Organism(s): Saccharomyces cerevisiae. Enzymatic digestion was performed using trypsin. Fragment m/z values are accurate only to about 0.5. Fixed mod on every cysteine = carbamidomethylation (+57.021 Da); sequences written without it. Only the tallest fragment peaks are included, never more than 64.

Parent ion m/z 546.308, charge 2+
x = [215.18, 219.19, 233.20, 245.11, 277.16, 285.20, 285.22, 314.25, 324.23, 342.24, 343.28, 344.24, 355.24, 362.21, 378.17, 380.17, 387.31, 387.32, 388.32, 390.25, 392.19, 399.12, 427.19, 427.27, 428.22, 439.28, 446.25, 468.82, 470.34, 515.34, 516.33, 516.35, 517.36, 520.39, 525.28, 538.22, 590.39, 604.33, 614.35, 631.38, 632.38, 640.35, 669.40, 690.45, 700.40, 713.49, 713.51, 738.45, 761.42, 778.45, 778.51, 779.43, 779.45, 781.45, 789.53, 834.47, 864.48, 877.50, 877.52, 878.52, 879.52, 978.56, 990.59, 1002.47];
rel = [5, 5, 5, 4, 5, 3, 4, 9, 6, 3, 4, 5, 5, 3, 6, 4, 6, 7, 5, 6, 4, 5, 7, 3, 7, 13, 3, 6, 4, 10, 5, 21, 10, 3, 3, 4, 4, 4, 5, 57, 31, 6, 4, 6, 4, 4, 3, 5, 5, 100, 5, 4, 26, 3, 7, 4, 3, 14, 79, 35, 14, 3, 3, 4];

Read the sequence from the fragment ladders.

A precursor at m/z 546.308 with charge 2+ means a neutral mass of 1090.601 Da.

y fragments, read from the C-terminus, starting with one water and one proton (19.018):
y ion 387.32: +368.30 = residues left unassigned
y ion 516.35: +129.03 = E
y ion 631.38: +115.03 = D
y ion 778.45: +147.07 = F
y ion 877.52: +99.07 = V
y ion 990.59: +113.07 = L/I
Subtracting the last y ion from MH+: 101.02 = T

In the b series, reading runs from the N-terminus and begins at a proton (1.007):
b2 215.18: +214.17 = a gap that fits D + V, or L/I + T (order open)
b3 314.25: +99.07 = V

That gives TLVFDE[368.30 Da]; these steps do not settle the rest. Read L as L or I.

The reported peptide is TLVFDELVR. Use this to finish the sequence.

368.30 Da is LVR, whose residues add up to 368.254.
Its calculated mass is 1090.602 Da, and the precursor gives 1090.601.

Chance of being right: 99%
Assignments: 215.18 b(2) | 314.25 b(3) | 387.32 y(3) | 439.28 y(7) 2+ | 516.35 y(4) | 614.35 y(5)-NH3 | 631.38 y(5) | 632.38 y(5) iso1 | 761.42 y(6)-NH3 | 778.45 y(6) | 877.52 y(7) | 878.52 y(7) iso1 | 990.59 y(8)